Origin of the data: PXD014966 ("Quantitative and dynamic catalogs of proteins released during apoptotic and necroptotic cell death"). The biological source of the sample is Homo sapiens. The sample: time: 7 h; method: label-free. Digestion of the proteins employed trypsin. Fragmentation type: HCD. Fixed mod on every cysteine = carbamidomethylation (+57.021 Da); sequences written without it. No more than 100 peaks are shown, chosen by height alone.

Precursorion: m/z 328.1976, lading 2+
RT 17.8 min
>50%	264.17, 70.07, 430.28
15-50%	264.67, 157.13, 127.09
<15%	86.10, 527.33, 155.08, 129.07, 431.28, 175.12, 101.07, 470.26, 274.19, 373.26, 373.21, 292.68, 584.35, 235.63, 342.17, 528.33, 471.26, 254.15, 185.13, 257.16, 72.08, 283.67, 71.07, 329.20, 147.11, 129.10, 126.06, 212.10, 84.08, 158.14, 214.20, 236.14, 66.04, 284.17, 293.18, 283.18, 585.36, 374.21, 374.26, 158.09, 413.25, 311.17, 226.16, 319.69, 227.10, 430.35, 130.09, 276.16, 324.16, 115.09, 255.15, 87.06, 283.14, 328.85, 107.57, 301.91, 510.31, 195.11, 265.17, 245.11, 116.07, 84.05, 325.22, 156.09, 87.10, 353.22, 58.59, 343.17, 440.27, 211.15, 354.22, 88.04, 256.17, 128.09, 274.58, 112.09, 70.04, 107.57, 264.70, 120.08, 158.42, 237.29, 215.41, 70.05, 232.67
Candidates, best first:
* AGPGVVR: almost certain
Modifications: none; Theoretical neutral mass: 654.3813 Da; Mass error: -1.0 ppm; Matched intensity: 78%; Bond coverage: 6 of 6; From protein: Microtubule-associated protein RP/EB family member 1 (MAPRE1, Q15691); Location: 175-181; Stretches of unproven order: none
Identified fragments:
| m/z | ion |
|---|---|
| 264.17 | y5++ |
| 70.07 | Imm-P |
| 430.28 | y4 |
| 264.67 | y5++ isotope |
| 127.09 | internal-GP-CO |
| 527.33 | y5 |
| 155.08 | internal-GP |
| 129.07 | b2 |
| 431.28 | y4 isotope |
| 175.12 | y1 |
| 101.07 | a2 |
| 274.19 | y2 |
| 373.26 | y3 |
| 292.68 | y6++ |
| 584.35 | y6 |
| 528.33 | y5 isotope |
| 254.15 | internal-PGV |
| 257.16 | y2-NH3 |
| 72.08 | Imm-V |
| 71.07 | Imm-P isotope |
| 212.10 | internal-GPG |
| 293.18 | y6++ isotope |
| 585.36 | y6 isotope |
| 374.26 | y3 isotope |
| 158.09 | y1-NH3 |
| 413.25 | y4-NH3 |
| 311.17 | internal-GPGV |
| 319.69 | precursor-NH3++ |
| 255.15 | a4 |
| 283.14 | b4 |
| 510.31 | y5-NH3 |
| 156.09 | internal-GP isotope |
| 353.22 | internal-PGVV |
| 256.17 | internal-GVV |
| 128.09 | internal-GP-CO isotope |
| 112.09 | Imm-R-NH3 |